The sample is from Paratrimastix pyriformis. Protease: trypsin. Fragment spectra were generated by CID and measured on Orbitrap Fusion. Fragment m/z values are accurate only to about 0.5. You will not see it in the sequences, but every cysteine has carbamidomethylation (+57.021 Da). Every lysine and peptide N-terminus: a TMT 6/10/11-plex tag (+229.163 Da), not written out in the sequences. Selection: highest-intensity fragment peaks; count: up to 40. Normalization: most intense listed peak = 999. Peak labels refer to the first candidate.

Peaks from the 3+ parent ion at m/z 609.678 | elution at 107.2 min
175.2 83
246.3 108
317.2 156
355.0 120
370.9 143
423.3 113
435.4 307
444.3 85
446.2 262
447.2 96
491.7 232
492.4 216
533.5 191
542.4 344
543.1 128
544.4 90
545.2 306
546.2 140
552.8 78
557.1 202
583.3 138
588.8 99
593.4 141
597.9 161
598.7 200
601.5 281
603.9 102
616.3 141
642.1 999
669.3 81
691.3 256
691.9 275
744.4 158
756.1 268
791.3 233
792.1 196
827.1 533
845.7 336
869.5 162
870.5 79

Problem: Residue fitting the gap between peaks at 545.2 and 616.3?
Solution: The residue mass of alanine (A) is 71.0, which matches the gap of 71.1.

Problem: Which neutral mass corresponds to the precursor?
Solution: Mass (neutral) 1826.012 Da, computed as (m/z − 1.00728) × 3.

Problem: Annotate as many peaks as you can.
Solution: 175.2 [y(1)], 317.2 [y(3)], 446.2 [y(4)], 545.2 [y(5)], 616.3 [y(6)], 744.4 [y(7)], 423.3 [y(8)++], 544.4 [y(10)++], 444.3 [b(2)], 669.3 [b(4)], 869.5 [b(6)], 435.4 [b(6)++], 491.7 [b(7)++], 542.4 [b(8)++], 642.1 [b(10)++], 691.9 [b(11)++], 756.1 [b(12)++], 791.3 [b(13)++], 827.1 [b(14)++], 533.5 [b(8)-H2O++], 603.9 [prec-H2O+++], 447.2 [y(4) isotope], 546.2 [y(5) isotope], 870.5 [b(6) isotope]

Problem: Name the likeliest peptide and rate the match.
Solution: TLPQAEITQAVEAAR (0.99)

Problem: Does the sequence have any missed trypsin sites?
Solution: Missed sites: 0.